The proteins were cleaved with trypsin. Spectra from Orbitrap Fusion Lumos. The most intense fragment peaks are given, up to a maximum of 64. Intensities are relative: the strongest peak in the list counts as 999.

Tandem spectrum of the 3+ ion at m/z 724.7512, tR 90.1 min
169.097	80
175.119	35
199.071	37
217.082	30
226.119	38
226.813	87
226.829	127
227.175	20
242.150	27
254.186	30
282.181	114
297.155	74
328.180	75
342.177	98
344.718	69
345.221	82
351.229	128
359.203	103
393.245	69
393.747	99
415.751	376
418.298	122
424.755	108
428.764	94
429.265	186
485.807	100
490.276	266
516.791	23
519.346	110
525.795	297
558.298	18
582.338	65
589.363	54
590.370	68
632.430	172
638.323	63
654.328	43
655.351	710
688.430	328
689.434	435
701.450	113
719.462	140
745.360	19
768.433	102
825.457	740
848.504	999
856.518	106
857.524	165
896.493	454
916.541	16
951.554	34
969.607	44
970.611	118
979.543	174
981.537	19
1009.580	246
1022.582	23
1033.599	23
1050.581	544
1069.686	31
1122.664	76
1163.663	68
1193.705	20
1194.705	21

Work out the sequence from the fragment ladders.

From precursor m/z 724.7512 and charge 3+, the neutral mass comes to 2171.232 Da.

Take water plus a proton (19.018) as the start and read the y series from the C-terminus:
y1 175.119: +156.101 = R
y3 359.203: +184.084 = a gap that may be P + S (this step gives no order)
y5 558.298: +199.095 = a gap that may be A + Q (this step gives no order)
y6 655.351: +97.053 = P
y7 768.433: +113.082 = L/I
y8 825.457: +57.024 = G
y9 896.493: +71.036 = A
y10 1009.580: +113.087 = L/I
y11 1122.664: +113.084 = L/I
y12 1193.705: +71.041 = A
MH+ exceeds the last y ion by 978.53, corresponding to a stretch that the mass alone does not identify

b ions, from the N-terminus, starting at a proton (1.007):
b1 418.298: +417.291 = L/I with the terminal +304.21
b2 519.346: +101.048 = T
b3 632.430: +113.084 = L/I
b4 719.462: +87.032 = S
b5 848.504: +129.042 = E
b6 979.543: +131.039 = M
b7 1050.581: +71.038 = A
b8 1163.663: +113.082 = L/I

Combined: [TMTpro]-LTLSEMALLAGLP[gap 199.095][gap 184.084]R. These steps give only the mass of each gap. L is written for L/I.

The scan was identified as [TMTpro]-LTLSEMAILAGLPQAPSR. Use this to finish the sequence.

- QA: calculated 199.096, observed 199.095
- PS: calculated 184.085, observed 184.084
The peptide's calculated mass is 2171.231 Da.

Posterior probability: 99%
Explained peaks: {"848.504": "b5", "825.457": "y8", "655.351": "y6", "1050.581": "b7", "896.493": "y9", "1009.580": "y10", "979.543": "b6", "632.430": "b3", "719.462": "b4", "418.298": "b1", "701.450": "b4-H2O", "519.346": "b2", "359.203": "y3", "768.433": "y7", "342.177": "y3-NH3", "169.097": "internal AP", "1122.664": "y11", "328.180": "y6++", "297.155": "internal PQA", "1163.663": "b8", "638.323": "y6-NH3", "226.119": "internal PQ", "199.071": "internal SE-H2O", "175.119": "y1", "951.554": "a6", "217.082": "internal SE", "242.150": "internal LAG", "1022.582": "a7", "1194.705": "y12 iso1", "1193.705": "y12", "227.175": "internal IL", "558.298": "y5"}